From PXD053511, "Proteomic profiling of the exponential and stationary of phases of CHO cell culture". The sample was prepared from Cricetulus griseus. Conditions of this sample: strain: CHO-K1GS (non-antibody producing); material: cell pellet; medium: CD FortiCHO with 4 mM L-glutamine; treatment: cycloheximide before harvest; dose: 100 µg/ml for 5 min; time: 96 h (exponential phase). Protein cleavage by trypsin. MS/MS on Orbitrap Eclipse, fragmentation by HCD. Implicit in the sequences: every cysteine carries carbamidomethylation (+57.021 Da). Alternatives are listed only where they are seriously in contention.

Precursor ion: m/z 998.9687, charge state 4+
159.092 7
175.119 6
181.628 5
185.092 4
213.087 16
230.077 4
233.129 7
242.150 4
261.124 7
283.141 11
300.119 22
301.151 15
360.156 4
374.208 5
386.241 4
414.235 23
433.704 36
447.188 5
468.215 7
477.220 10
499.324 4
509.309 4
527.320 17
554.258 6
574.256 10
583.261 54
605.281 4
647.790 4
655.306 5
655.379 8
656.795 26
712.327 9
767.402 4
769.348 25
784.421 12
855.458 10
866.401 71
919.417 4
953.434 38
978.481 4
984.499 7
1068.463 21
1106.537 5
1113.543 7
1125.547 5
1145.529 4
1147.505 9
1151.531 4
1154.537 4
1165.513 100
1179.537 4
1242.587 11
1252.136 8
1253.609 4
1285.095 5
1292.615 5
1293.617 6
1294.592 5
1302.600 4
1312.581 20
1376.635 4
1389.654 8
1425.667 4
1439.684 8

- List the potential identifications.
  ATQLLQEAEEEFWQNQHPQPYIFPDSPGGTSYER, probability 99%

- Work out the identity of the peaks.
  imm. W = 159.09, y1 = 175.12, int SP = 185.09, int PD = 213.09, int PY-CO = 233.13, int QL = 242.15, int PY = 261.12, b3-H2O = 283.14, int PDS = 300.12, b3 = 301.15, int FPD = 360.16, int PYI = 374.21, a4 = 386.24, b4 = 414.24, y8 2+ = 433.70, int FPDS = 447.19, y9-H2O 2+ = 468.22, y9 2+ = 477.22, a5 = 499.32, b5-H2O = 509.31, b5 = 527.32, y4 = 554.26, y11-H2O 2+ = 574.26, y11 2+ = 583.26, y12-H2O 2+ = 647.79, y5 = 655.31, b6 = 655.38, y12 2+ = 656.80, y6 = 712.33, b7-NH3 = 767.40, y7 = 769.35, b7 = 784.42, b8 = 855.46, y8 = 866.40, y9 = 953.43, b9 = 984.50, y10 = 1068.46, b10 = 1113.54, y20 2+ = 1145.53, y11-H2O = 1147.51, b19 2+ = 1154.54, y11 = 1165.51, b11 = 1242.59, y22 2+ = 1302.60, y12 = 1312.58, b12 = 1389.65, y13 = 1425.67

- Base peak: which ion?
  m/z 1165.513 is y11: the last 11 residues (PDSPGGTSYER), charge 1+.

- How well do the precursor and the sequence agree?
  Calculated m/z: 998.9645; error: +4.2 ppm.

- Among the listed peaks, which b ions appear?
  b3, b4, b5, b6, b7, b8, b9, b10, b11, b12 and b19.

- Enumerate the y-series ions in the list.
  y1, y4, y5, y6, y7, y8, y9, y10, y11, y12, y13, y20 and y22.